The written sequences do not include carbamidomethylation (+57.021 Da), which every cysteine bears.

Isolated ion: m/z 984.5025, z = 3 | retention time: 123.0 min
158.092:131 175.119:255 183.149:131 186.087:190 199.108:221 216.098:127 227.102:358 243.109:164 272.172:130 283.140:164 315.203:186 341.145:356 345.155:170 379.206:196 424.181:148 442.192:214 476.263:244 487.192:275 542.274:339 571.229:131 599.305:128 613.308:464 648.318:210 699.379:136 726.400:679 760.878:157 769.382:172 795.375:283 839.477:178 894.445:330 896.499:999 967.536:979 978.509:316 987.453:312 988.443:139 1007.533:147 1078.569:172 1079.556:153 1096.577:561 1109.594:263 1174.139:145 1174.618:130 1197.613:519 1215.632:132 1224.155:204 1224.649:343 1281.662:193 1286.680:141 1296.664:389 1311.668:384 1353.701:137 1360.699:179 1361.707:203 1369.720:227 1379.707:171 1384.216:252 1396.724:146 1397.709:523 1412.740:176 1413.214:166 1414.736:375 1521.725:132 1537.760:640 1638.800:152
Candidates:
1. QGGFDTELRPIVTPENTEAGILAYGFR [0.99]
Modifications: none | Precursor error: +1.1 ppm | Bond coverage: 17 of 26 | Taxon: Ruegeria pomeroyi | Precursor neutral mass: 2950.486 Da | Order not shown by the fragments: Q1-G2, T6-V12, P14-E15, G25-F26
Assigned peaks: y_1 at 175.12; y_3 at 379.21; y_4 at 542.27; y_5 at 613.31; y_6 at 726.40; y_7 at 839.48; y_8 at 896.50; y_9 at 967.54; y_10 at 1096.58; y_11 at 1197.61; y_12 at 1311.67; y_14 at 1537.76; y_14++ at 769.38; y_15 at 1638.80; y_22++ at 1224.16; y_23++ at 1281.66; b_2 at 186.09; b_3 at 243.11; b_13 at 1414.74; y_10-H2O at 1078.57; y_10-NH3 at 1079.56; y_14-NH3++ at 760.88; y_22-NH3++ at 1215.63; b_5-H2O at 487.19; b_9-NH3 at 987.45; b_12-NH3 at 1296.66; b_13-H2O at 1396.72; b_13-NH3 at 1397.71; a_2 at 158.09; TP internal at 199.11; NT internal at 216.10; PE internal at 227.10; PEN internal at 341.15; TPEN internal at 442.19; y_22++ isotope at 1224.65

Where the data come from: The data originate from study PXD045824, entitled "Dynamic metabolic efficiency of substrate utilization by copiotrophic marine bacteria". Species in the dataset: Alteromonas macleodii and Ruegeria pomeroyi DSS-3. Sample details: strain: DSS-3; material: cells; medium: acetate. The peptides result from digestion with trypsin. The mass spectrometer used for acquisition was Orbitrap Fusion.